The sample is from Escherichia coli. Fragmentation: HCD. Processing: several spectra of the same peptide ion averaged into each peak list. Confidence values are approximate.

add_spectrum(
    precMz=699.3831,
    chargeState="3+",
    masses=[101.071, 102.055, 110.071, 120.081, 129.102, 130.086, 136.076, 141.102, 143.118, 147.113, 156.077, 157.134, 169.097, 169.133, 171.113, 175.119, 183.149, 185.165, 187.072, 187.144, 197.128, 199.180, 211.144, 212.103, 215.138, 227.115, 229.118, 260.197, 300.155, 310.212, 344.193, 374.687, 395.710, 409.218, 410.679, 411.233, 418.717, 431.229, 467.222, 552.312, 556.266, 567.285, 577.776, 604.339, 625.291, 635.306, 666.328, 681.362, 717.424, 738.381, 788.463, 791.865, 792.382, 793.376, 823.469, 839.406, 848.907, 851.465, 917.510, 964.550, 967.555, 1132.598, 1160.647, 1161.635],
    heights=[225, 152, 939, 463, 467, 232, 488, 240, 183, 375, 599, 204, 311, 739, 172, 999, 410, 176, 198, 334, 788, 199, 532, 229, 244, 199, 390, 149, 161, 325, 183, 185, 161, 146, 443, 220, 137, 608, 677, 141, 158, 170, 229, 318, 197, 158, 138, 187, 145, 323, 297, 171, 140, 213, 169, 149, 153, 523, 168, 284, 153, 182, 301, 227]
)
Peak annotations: immonium Q 101.07; immonium E 102.06; y1 175.12; a2 183.15; b2 211.14; b3 310.21; y5 604.34; y6 717.42; y7 788.46; y8 917.51; b13-18 1161.64
Proposed sequence: IPVIAGT[Acetyl]GANATAEAISLTQR
Reliability: highly likely, 90%
Formula: C90H154N26O31; Share of listed intensity explained: 20%; Backbone bonds with an ion: 7 of 20; Protein match: 4-hydroxy-tetrahydrodipicolinate synthase (dapA, P0A6L2); Residues: 71-91; Organism: Escherichia coli; Order taken from the database: I1-P2, I4-A13, S17-Q20